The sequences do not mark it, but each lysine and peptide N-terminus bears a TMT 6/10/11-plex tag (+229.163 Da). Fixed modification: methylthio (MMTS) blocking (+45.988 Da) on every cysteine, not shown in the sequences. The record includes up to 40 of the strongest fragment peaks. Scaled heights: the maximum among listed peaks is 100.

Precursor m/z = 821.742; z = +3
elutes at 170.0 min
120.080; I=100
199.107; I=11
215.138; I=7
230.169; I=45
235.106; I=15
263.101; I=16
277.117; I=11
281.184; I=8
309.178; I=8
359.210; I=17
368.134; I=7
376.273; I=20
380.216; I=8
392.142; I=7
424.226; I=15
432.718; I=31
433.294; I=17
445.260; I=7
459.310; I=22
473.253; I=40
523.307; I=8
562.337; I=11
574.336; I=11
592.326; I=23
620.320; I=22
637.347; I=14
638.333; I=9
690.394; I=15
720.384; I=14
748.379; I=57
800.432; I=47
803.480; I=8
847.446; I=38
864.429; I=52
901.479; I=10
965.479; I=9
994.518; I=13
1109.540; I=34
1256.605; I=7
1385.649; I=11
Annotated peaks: 376.273: y(1)+; 523.307: y(2)+; 638.333: y(3)+; 864.429: y(5)+; 432.718: y(5)++; 965.479: y(6)+; 359.210: b(1)+; 473.253: b(2)+; 620.320: b(3)+; 748.379: b(4)+; 847.446: b(5)+; 994.518: b(6)+; 1109.540: b(7)+; 1256.605: b(8)+; 1385.649: b(9)+; 459.310: y(2)-CH4SO+; 574.336: y(3)-CH4SO+; 800.432: y(5)-CH4SO+; 901.479: y(6)-CH4SO+; 445.260: a(2)+; 592.326: a(3)+; 720.384: a(4)+; 199.107: internal-TP; 215.138: internal-LT; 235.106: internal-FD-CO; 263.101: internal-FD; 277.117: internal-FE; 392.142: internal-DFE; 120.080: imm F; 230.169: tag ion
Ranking:
- ENFQVFDFELTPEDM[+15.9949]K | firm
Elemental formula: C106[13C]8H169N21[15N]2O35S
Calculated monoisotopic mass: 2462.2081 Da
Intensity explained: 86%
Bond coverage: 14 of 15
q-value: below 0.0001
Precursor neutral mass: 2462.204 Da

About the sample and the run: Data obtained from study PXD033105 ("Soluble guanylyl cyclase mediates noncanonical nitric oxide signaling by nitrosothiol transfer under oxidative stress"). The study covers Mus musculus and Rattus norvegicus. Proteolysis was carried out with trypsin. MS/MS acquired on Q Exactive HF.